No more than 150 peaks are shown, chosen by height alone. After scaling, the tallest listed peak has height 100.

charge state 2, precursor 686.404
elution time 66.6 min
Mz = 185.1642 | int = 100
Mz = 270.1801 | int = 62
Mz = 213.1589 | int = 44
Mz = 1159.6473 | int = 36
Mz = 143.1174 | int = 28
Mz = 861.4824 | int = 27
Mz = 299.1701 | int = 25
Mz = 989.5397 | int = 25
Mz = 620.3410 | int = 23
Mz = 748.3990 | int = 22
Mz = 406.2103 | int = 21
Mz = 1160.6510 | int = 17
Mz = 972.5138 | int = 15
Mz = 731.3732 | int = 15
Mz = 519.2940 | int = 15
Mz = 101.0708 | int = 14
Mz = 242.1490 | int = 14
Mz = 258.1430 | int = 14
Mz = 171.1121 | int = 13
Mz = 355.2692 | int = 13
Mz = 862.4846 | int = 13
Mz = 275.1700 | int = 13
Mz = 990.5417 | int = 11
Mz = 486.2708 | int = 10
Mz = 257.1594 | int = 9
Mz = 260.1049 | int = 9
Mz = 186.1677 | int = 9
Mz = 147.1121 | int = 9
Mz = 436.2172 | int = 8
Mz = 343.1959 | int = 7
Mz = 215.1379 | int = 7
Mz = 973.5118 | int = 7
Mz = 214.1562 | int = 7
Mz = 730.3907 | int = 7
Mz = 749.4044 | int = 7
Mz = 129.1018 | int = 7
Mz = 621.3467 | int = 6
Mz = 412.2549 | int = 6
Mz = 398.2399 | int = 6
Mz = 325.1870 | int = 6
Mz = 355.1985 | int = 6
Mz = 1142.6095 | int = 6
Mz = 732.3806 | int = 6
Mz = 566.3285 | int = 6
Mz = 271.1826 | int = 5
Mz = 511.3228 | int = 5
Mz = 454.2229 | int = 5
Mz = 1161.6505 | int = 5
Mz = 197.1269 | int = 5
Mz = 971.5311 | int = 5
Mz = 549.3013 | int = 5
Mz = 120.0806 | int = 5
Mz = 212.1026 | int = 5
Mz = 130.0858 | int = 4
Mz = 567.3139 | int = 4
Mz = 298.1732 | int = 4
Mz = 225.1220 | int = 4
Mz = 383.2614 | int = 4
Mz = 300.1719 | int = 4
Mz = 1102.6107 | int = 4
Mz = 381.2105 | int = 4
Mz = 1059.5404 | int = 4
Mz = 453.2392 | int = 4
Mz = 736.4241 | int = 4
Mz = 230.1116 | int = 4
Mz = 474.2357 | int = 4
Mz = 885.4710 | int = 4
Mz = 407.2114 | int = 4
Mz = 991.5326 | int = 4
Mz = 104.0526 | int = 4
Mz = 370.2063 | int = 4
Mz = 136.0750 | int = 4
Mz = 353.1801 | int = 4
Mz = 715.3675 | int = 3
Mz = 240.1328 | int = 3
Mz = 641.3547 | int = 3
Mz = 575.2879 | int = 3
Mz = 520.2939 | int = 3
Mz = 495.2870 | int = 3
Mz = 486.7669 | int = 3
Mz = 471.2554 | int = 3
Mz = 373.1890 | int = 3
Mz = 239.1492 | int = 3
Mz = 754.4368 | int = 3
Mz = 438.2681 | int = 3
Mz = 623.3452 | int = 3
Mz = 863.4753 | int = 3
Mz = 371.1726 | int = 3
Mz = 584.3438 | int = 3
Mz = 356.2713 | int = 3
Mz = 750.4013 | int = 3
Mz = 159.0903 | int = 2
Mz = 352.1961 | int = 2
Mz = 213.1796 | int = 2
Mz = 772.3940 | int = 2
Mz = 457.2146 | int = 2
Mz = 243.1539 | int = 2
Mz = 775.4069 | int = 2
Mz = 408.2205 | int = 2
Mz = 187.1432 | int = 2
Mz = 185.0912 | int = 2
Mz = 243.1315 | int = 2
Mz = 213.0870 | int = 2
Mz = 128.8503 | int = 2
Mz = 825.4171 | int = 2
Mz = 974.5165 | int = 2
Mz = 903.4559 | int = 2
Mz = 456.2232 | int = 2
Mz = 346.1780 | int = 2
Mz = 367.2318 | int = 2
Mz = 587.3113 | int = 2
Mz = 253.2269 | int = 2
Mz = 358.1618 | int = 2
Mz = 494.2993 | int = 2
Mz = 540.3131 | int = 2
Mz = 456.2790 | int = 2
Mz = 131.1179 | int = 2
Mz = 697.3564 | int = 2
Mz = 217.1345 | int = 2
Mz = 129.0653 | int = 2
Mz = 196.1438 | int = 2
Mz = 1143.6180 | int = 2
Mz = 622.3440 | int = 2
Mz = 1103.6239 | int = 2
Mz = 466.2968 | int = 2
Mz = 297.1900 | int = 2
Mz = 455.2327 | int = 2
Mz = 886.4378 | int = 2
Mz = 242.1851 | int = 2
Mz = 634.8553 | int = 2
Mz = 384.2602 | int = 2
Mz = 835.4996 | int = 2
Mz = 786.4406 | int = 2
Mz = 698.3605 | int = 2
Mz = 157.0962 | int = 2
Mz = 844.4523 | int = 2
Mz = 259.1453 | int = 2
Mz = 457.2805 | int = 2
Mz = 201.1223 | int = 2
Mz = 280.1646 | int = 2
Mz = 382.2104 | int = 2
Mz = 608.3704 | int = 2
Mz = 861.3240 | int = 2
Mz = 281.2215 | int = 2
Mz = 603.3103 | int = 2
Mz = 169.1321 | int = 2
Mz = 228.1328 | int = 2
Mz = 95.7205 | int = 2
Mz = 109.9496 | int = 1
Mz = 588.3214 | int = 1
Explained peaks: y1 147.1121, y2 275.1700, y3 406.2103, y4 519.2940, y5 620.3410, y6 748.3990, y7 861.4824, y8 989.5397, y10 1159.6473, b2 213.1589, b3 270.1801, b4 383.2614, b5 511.3228, y1-H2O 129.1018, y1-NH3 130.0858, y2-H2O 257.1594, y2-NH3 258.1430, y5-NH3 603.3103, y6-H2O 730.3907, y6-NH3 731.3732, y7-NH3 844.4523, y8-H2O 971.5311, y8-NH3 972.5138, y8-H2O++ 486.2708, y10-NH3 1142.6095, b5-NH3 494.2993, b8-H2O 835.4996, a2 185.1642, a3 242.1851, a4 355.2692, internal GI-CO 143.1174, internal VG 157.0962, internal GI 171.1121, internal TL-CO 187.1432, internal TL-H2O 197.1269, internal QT-H2O 212.1026, internal IQ-CO 214.1562, internal TL 215.1379, internal QT 230.1116, internal IQ 242.1490, internal MQ 260.1049, internal GIQ 299.1701, internal IQT-H2O 325.1870, internal IQT 343.1959, internal TLM 346.1780, internal QIQ 370.2063, internal LMQ 373.1890, internal VGIQ 398.2399, internal GIQI 412.2549, internal IQTL 456.2790, internal QIQT 471.2554, internal QTLM 474.2357, immonium Q 101.0708, immonium M 104.0526, a2 isotope 186.1677, internal IQ isotope 243.1539, y2-NH3 isotope 259.1453, b3 isotope 271.1826, internal GIQ isotope 300.1719, a4 isotope 356.2713, y3 isotope 407.2114, y4 isotope 520.2939, y5 isotope 621.3467, y6-NH3 isotope 732.3806, y6 isotope 749.4044, y6 2nd isotope 750.4013, y7 isotope 862.4846, y8-NH3 isotope 973.5118, y8-NH3 2nd isotope 974.5165, y8 isotope 990.5417, y10-NH3 isotope 1143.6180, y10 isotope 1160.6510, y10 2nd isotope 1161.6505
Proposed peptides:
1. LVGIQIQTLMQK: 99%
Modifications: none
Share of listed intensity explained: 80%
Measured neutral mass: 1370.793 Da

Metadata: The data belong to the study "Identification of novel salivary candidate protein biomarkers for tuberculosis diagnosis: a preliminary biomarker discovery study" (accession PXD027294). The biological material was derived from Homo sapiens. Enzymatic digestion was performed using trypsin. Spectra were acquired by HCD fragmentation; the instrument was Q Exactive.